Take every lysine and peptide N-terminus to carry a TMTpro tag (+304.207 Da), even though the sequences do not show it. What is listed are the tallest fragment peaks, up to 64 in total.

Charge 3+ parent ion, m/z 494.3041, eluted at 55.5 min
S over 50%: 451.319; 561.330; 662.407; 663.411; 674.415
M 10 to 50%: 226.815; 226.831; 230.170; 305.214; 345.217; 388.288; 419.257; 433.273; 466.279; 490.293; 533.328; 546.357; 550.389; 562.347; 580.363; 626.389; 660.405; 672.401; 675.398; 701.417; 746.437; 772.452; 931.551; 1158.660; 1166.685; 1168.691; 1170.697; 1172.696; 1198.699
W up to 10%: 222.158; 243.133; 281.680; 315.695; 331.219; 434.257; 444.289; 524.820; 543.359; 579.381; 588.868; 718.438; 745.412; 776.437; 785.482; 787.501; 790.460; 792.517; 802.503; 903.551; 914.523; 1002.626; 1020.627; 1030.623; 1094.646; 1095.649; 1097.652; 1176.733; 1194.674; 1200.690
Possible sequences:
* NAALLNEK [confident, 99%]
Modifications: only the fixed ones
Elemental formula: C53[13C]14H115N13[15N]4O19
Monoisotopic mass: 1479.8906 Da
Precursor error: -0.1 ppm
Matched intensity: 25%
Bonds covered: 7 of 7
From protein: Uncharacterized protein (Bd1937, Q6MLR9)
Peak annotations: 281.680 [y2-H2O++]; 305.214 [tag ion]; 419.257 [b1+]; 451.319 [y1+]; 490.293 [b2+]; 561.330 [b3+]; 562.347 [y2-H2O+]; 580.363 [y2+]; 674.415 [b4+]; 787.501 [b5+]; 790.460 [y4-NH3+]; 903.551 [y5-NH3+]

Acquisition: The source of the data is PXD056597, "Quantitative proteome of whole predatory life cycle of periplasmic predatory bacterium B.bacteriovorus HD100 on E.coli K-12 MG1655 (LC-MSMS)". Sample: Bdellovibrio bacteriovorus HD100. Protease for the digest: trypsin. Data were collected on Orbitrap Fusion Lumos.